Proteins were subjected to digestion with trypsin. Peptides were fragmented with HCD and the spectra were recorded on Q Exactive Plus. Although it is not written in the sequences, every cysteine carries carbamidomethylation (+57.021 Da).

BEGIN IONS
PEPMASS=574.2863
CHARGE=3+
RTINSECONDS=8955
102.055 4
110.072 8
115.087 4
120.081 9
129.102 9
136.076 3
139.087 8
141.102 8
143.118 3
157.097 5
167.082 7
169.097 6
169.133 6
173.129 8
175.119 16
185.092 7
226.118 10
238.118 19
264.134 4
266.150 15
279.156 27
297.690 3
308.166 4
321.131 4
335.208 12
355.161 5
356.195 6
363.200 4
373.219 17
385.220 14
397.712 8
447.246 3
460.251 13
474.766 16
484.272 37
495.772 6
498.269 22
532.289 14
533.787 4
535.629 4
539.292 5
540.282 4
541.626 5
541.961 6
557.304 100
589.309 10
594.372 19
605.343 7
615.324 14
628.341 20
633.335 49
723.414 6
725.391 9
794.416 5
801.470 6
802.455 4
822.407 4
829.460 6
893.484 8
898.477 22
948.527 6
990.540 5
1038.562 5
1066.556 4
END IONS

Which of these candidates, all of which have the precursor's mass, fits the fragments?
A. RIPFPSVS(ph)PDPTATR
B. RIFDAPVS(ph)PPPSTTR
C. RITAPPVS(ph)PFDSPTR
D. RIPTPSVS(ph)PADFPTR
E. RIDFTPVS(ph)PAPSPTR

Candidate E. Match counts for b and y ions: 1 for A, 2 for B, 3 for C, 2 for D and 12 for E.

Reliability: 0.99
Annotation:
175.119  y1
373.219  y3
460.251  y4
557.304  y5
279.156  y5(2+)
628.341  y6
725.391  y7
363.200  y7(2+)
385.220  b3
532.289  b4
633.335  b5
829.460  b7
356.195  y3-NH3
539.292  y5-H2O
540.282  y5-NH3
794.416  y8-H3PO4
397.712  y8-H3PO4(2+)
893.484  y9-H3PO4
447.246  y9-H3PO4(2+)
990.540  y10-H3PO4
495.772  y10-H3PO4(2+)
615.324  b5-H2O
308.166  b5-H2O(2+)
898.477  b8-H3PO4
498.269  b9-H3PO4(2+)
533.787  b10-H3PO4(2+)
605.343  a5
541.626  parent-H3PO4(3+)
141.102  internal PA-CO
157.097  internal PS-CO
167.082  internal PS-H2O
169.097  internal PA
185.092  internal PS
266.150  internal PAP
120.081  imm F
541.961  parent-H3PO4(3+) 13C